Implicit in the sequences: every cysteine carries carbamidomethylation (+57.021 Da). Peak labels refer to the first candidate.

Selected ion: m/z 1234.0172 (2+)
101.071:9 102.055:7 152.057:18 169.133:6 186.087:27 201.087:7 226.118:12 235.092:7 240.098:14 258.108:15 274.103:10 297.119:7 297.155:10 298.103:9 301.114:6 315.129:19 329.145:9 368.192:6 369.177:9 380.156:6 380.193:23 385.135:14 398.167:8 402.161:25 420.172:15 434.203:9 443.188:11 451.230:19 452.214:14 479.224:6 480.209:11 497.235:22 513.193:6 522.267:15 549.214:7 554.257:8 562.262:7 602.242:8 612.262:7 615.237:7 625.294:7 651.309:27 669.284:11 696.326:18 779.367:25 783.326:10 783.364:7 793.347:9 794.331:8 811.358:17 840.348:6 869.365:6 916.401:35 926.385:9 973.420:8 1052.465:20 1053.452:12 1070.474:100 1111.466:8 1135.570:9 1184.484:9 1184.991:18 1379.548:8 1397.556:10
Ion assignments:
y2: 235.092
y4: 420.172
y5: 549.214
y9: 916.401
y10: 973.420
y11: 1070.474
b2: 186.087
b3: 315.129
b4: 443.188
b6: 615.237
b8: 811.358
b9: 926.385
b11: 1111.466
b14: 1397.556
y3-18: 274.103
y4-18: 402.161
y6-18: 602.242
y11-18: 1052.465
y11-17: 1053.452
b3-18: 297.119
b3-17: 298.103
b8-18: 793.347
b8-17: 794.331
b14-18: 1379.548
a8: 783.364
int(AE): 201.087
int(PQ): 226.118
int(EQ-18): 240.098
int(EQ): 258.108
int(PQA): 297.155
int(QN[Deamidated]G): 301.114
int(AEQ): 329.145
int(PQAA): 368.192
int(N[Deamidated]GPV): 369.177
int(PGPQ): 380.193
int(QN[Deamidated]GP): 398.167
int(PGPQA): 451.230
int(PVDGQ): 497.235
int(PGPQAA): 522.267
int(PVDGQG): 554.257
int(PQAAEQ): 625.294
Imm-Q: 101.071
Imm-E: 102.055
Best match: NAEQN[Deamidated]GPVDGQGDNPGPQAAEQGTD
Est. probability: 0.98
Other contenders: -
Chemical formula: C97H147N31O45
Monoisotopic mass: 2466.0167 Da
Precursor mass error: +1.3 ppm
Protein match: Heat shock 70 kDa protein 4 (HSPA4, P34932)
Taxon: Homo sapiens
Precursor neutral mass: 2466.020 Da
Order not fixed by the main ion series: N1-A2, N5-G6, P7-V8, G10-Q11, G12-N14, P17-A20, Q22-G23, T24-D25

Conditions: Source species: Homo sapiens. Sample conditions: material: T lymphocyte nuclei; silac mix: resting vs IL-2 stimulated 5 min. Fragmentation mode: HCD.